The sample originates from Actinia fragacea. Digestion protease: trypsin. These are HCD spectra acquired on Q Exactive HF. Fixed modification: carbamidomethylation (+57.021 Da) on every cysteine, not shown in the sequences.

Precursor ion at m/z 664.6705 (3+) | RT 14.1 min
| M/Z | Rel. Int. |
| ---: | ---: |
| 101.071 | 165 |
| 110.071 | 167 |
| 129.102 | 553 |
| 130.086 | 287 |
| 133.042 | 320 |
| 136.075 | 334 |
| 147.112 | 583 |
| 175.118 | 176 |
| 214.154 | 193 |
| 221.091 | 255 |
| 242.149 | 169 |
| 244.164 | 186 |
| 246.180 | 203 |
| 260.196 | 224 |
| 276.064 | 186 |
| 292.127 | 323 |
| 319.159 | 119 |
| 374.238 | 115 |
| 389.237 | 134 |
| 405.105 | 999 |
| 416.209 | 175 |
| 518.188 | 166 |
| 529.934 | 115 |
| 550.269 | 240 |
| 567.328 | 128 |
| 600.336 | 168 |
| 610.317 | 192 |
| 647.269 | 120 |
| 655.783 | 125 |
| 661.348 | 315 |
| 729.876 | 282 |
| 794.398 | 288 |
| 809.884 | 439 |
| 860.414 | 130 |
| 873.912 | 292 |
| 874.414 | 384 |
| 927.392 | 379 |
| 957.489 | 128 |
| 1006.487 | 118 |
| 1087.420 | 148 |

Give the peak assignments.
m/z 147.112: y1
m/z 246.180: y2
m/z 374.238: y3
m/z 957.489: y10
m/z 661.348: y13++
m/z 729.876: y14++
m/z 794.398: y15++
m/z 610.317: y18+++
m/z 221.091: b2
m/z 292.127: b3
m/z 809.884: b16++
m/z 873.912: b17++
m/z 129.102: y1-H2O
m/z 130.086: y1-NH3
m/z 242.149: internal-GAI
m/z 101.071: imm(Q)
m/z 110.071: imm(H)
m/z 136.075: imm(Y)
m/z 874.414: b17++ 13C

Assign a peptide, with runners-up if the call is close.
  YGAIEHAHRPSAAAADQVK: very strong